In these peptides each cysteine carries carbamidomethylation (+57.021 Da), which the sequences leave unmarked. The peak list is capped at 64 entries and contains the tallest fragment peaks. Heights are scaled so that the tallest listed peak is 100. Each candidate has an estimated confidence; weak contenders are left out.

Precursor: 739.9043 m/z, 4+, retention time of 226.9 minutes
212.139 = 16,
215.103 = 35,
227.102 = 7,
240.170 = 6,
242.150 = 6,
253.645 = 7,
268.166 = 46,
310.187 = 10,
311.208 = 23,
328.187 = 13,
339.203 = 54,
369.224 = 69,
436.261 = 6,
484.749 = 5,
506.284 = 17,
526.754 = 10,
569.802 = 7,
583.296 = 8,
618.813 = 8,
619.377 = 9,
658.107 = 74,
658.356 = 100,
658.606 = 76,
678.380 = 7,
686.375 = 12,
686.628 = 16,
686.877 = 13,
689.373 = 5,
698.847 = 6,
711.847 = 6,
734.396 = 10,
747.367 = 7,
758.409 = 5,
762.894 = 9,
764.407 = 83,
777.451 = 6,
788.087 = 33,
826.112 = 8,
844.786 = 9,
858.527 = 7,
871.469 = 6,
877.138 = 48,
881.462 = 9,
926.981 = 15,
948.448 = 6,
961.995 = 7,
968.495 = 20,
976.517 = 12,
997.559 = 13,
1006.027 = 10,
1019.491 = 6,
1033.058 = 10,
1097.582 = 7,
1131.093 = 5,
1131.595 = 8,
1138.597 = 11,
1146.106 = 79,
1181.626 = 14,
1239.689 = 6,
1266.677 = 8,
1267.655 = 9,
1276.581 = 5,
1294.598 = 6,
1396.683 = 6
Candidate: VDLPGLAPELVNTLKEEGISFDIHPPR (very high)
PTMs: none
Formula: C134H214N34O41
Theoretical neutral mass: 2955.5706 Da
Error: +5.9 ppm
Share of listed intensity explained: 81%
Bond coverage: 18 of 26
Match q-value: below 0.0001
Neutral mass: 2955.588 Da
Residues the ladder does not order: V1-D2, G5-L6, N12-L14, G18-I19, P25-R27
Assignments: 215.103 -> b2 | 227.102 -> int. PE | 242.150 -> int. GLA | 253.645 -> y4^2+ | 268.166 -> int. LPG | 310.187 -> y5^2+ | 328.187 -> b3 | 339.203 -> int. PGLA | 369.224 -> y3 | 484.749 -> y8^2+ | 506.284 -> y4 | 569.802 -> y10^2+ | 658.107 -> y24^4+ | 658.356 -> y24^4+ isotope | 658.606 -> y24^4+ 2nd isotope | 686.375 -> y25^4+ | 686.628 -> y25^4+ isotope | 686.877 -> y25^4+ 2nd isotope | 698.847 -> y12^2+ | 734.396 -> y6 | 762.894 -> y13^2+ | 764.407 -> y20^3+ | 788.087 -> y21^3+ | 844.786 -> y23^3+ | 877.138 -> y24^3+ | 881.462 -> y7 | 926.981 -> y16^2+ | 968.495 -> y8 | 976.517 -> y17^2+ | 1033.058 -> y18^2+ | 1097.582 -> y19^2+ | 1138.597 -> y10 | 1146.106 -> y20^2+ | 1181.626 -> y21^2+ | 1266.677 -> y23^2+ | 1396.683 -> y12

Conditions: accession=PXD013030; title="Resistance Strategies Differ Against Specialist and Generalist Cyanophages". The sample: organism: Synechococcus; treatment: cyanophage infection. Protease: trypsin. MS/MS on Q Exactive, fragmentation by HCD.